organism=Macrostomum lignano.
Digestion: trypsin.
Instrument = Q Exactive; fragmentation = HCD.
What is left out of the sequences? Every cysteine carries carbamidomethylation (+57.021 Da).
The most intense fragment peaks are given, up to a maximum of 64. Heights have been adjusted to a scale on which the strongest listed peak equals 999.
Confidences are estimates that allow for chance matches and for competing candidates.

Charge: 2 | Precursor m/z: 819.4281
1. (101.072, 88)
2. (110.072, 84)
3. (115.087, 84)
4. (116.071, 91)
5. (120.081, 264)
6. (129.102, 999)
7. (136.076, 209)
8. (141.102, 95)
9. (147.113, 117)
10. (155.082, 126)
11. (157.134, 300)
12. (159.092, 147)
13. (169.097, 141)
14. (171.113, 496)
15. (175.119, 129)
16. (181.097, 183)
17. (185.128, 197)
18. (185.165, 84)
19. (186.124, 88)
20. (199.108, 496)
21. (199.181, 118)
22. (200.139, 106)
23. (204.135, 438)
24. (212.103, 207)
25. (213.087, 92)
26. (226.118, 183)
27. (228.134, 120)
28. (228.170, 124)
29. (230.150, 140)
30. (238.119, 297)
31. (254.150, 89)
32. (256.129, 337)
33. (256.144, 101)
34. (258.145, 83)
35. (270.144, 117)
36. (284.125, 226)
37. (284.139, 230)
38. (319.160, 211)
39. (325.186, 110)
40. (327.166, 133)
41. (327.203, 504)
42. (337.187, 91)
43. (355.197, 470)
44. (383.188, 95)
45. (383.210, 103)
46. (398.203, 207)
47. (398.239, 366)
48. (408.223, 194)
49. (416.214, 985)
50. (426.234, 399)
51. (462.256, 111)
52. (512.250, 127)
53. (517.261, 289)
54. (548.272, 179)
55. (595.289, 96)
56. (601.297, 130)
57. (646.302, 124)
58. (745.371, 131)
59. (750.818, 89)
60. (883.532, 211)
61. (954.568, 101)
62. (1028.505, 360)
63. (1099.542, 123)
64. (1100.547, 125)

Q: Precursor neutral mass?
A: Computed: 1636.842 Da. Method: (m/z − 1.00728) × 2.

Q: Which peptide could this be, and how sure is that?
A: {"IAPTGVAPWVETPN(+0.98)GK": "99%"}

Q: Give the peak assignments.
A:
129.102	y(1)-H2O
147.113	y(1)
157.134	a(2)
159.092	immonium W
185.128	b(2)
186.124	y(2)-H2O
204.135	y(2)
228.134	int. GVA
238.119	int. PTG-H2O
256.129	int. PTG
258.145	int. TGV
270.144	int. APT
319.160	y(3)
325.186	int. GVAP
327.166	int. APTG
355.197	int. PTGV
383.210	int. PWV
398.203	y(4)-H2O
416.214	y(4)
426.234	int. PTGVA
512.250	int. PWVE
517.261	y(5)
646.302	y(6)
745.371	y(7)
1028.505	y(9)
1099.542	y(10)
1100.547	y(10) isotope